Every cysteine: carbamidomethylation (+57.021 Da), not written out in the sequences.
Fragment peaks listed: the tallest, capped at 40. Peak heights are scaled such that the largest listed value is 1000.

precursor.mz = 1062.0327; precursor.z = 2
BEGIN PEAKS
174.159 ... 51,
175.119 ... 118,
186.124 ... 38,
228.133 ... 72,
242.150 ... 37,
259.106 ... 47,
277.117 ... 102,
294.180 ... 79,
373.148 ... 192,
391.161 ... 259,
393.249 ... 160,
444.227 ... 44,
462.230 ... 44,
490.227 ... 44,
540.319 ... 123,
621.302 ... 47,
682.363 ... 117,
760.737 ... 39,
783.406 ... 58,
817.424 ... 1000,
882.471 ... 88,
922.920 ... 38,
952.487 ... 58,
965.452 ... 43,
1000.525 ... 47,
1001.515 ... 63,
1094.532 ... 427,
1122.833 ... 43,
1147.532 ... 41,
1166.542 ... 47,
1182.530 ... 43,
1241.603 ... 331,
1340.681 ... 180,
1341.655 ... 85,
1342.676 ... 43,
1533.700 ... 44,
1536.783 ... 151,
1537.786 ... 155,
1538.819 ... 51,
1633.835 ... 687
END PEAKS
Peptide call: EFNVPPVVFPSGGNPGPQQR
Chance of being right: 90%
Molecular formula: C96H143N27O28
Error: -4.1 ppm
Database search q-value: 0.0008
Observed mass: 2122.051 Da
Order not shown by the fragments: E1-F2, P6-V7, P10-N14, P15-Q19
Identified fragments:
BEGIN PEAKS
174.159 ... 51 [unknown],
175.119 ... 118 [y1],
186.124 ... 38 [unknown],
228.133 ... 72 [unknown],
242.150 ... 37 [unknown],
259.106 ... 47 [b2-H2O],
277.117 ... 102 [b2],
294.180 ... 79 [internal-VPP],
373.148 ... 192 [b3-H2O],
391.161 ... 259 [b3],
393.249 ... 160 [internal-VPPV],
444.227 ... 44 [unknown],
462.230 ... 44 [a4],
490.227 ... 44 [b4],
540.319 ... 123 [internal-PPVVF],
621.302 ... 47 [y12++],
682.363 ... 117 [y6],
760.737 ... 39 [unknown],
783.406 ... 58 [b7],
817.424 ... 1000 [y16++],
882.471 ... 88 [b8],
922.920 ... 38 [unknown],
952.487 ... 58 [unknown],
965.452 ... 43 [unknown],
1000.525 ... 47 [unknown],
1001.515 ... 63 [unknown],
1094.532 ... 427 [y11],
1122.833 ... 43 [unknown],
1147.532 ... 41 [unknown],
1166.542 ... 47 [unknown],
1182.530 ... 43 [unknown],
1241.603 ... 331 [y12],
1340.681 ... 180 [y13],
1341.655 ... 85 [unknown],
1342.676 ... 43 [unknown],
1533.700 ... 44 [unknown],
1536.783 ... 151 [y15],
1537.786 ... 155 [y15 13C],
1538.819 ... 51 [unknown],
1633.835 ... 687 [y16]
END PEAKS

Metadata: Sample origin: Nicotiana benthamiana. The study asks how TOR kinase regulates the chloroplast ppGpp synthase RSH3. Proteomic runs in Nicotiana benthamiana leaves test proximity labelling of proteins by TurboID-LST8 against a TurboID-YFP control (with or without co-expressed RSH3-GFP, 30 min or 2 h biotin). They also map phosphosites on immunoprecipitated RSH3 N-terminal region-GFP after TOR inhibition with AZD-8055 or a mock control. Sample conditions: material: leaf; treatment: biotin labelling; time: 30 min; extract: streptavidin enrichment of biotinylated proteins. Proteins were cut into peptides with trypsin. Data were collected with HCD fragmentation on Q Exactive.